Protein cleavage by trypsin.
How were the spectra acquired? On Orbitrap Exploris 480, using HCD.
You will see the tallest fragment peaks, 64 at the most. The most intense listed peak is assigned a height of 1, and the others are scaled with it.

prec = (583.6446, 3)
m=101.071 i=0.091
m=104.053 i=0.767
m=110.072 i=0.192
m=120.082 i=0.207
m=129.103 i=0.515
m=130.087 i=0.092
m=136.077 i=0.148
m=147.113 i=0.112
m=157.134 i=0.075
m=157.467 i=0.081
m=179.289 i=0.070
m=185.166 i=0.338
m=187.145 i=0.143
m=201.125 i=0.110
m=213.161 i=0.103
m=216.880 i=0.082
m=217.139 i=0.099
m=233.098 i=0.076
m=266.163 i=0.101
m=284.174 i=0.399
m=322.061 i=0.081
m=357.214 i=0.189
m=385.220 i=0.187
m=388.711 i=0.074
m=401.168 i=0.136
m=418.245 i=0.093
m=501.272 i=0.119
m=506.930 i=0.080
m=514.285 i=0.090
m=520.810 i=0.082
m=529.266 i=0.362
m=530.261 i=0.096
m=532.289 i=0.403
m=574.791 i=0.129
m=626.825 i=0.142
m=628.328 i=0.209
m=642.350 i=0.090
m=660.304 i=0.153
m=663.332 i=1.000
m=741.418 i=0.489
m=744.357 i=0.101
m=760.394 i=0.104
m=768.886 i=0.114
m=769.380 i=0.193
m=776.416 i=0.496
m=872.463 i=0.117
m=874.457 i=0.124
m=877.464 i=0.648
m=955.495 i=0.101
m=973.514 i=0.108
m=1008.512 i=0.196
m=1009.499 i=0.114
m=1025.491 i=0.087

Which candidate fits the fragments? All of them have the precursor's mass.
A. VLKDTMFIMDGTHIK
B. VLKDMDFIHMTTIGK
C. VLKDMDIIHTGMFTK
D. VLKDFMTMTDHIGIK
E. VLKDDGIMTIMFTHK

The answer is E.

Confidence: secure, 99%
Ion assignments: 147.113 y1, 284.174 y2, 385.220 y3, 532.289 y4, 663.332 y5, 776.416 y6, 388.711 y6^2, 877.464 y7, 1008.512 y8, 768.886 y13^2, 213.161 b2, 628.328 b6, 741.418 b7, 872.463 b8, 973.514 b9, 129.103 y1-18, 130.087 y1-17, 266.163 y2-18, 514.285 y4-18, 955.495 b9-18, 185.166 a2, 233.098 internal MT, 357.214 internal LKD, 401.168 internal DDGI, 104.053 immonium M, 110.072 immonium H, 120.082 immonium F